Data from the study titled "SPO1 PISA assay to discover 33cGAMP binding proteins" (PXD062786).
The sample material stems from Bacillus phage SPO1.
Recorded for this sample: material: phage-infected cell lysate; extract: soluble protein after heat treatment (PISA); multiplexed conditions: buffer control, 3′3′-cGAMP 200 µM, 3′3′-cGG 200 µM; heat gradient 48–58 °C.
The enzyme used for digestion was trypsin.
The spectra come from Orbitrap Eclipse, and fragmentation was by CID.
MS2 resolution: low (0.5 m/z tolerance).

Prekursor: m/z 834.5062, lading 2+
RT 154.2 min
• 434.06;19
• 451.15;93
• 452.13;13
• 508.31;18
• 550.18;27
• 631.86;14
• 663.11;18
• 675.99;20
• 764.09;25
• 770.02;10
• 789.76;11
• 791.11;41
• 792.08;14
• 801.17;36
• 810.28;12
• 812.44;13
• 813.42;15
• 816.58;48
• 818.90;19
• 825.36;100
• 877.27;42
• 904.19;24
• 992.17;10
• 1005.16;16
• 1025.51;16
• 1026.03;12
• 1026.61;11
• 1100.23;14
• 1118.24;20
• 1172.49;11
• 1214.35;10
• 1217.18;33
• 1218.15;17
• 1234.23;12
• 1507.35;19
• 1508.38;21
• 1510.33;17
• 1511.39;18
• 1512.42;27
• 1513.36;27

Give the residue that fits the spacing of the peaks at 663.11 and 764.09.
gap=100.98; residue=threonine (T); residue mass=101.05

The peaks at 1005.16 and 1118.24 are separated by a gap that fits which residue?
gap=113.08; residue=leucine or isoleucine (L/I); residue mass=113.08

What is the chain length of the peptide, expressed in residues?
Length: 9 residues.

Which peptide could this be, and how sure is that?
[+304.2071]-ELEDLTLVK[+304.2071] (99%)

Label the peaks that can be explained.
b1 or y1-NH3 (434.06); y1 (451.15); y1 iso1 (452.13); y2 (550.18); y3 (663.11); b3 (675.99); y4 (764.09); b4 (791.11); b4 iso1 (792.08); precursor-H2O++ (825.36); y5 (877.27); b5 (904.19); y6 (992.17); b6 (1005.16); b7-H2O (1100.23); b7 (1118.24)

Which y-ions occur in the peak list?
y1, y2, y3, y4, y5 and y6.

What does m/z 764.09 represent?
mz=764.09; ion=y4; description=the last 4 residues (TLVK), charge 1+